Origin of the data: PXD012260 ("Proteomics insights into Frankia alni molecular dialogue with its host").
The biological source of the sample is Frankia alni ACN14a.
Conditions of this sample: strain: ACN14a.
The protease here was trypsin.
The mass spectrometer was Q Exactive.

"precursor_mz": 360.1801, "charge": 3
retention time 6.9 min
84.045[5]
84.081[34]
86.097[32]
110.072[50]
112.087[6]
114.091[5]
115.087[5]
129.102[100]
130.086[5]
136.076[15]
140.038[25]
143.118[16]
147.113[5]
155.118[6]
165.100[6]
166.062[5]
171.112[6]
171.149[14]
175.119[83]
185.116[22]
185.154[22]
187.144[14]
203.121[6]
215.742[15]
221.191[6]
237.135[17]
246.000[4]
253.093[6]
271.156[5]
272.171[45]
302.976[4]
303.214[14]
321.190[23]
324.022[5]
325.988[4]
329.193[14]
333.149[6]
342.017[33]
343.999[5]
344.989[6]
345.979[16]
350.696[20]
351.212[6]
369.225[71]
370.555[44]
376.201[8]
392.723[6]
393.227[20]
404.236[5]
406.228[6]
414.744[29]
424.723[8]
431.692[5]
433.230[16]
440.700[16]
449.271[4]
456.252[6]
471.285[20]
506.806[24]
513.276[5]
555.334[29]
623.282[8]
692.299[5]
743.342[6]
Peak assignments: 175.12 = y1 +R; 272.17 = y2 +P; 369.23 = y3 +P; 185.12 = y3^2+; 456.25 = y4 +S; 513.28 = y5 +G; 743.34 = y7 +DD; 440.70 = y8^2+ +H; 623.28 = b6; 351.21 = y3-H2O; 431.69 = y8-H2O^2+; 692.30 = b7-H2O; 171.15 = a2; 110.07 = imm. H; 112.09 = imm. R-NH3
Proposed peptides:
1) VVHDDGSPPR [almost certain]
Elemental formula: C45H71N15O16
Calculated mass: 1077.5203 Da
Mass error: -1.7 ppm
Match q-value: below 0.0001
From protein: Uncharacterized protein (FRAAL4190, Q0RI40)
Organism: Frankia alni
Order not fixed by the main ion series: none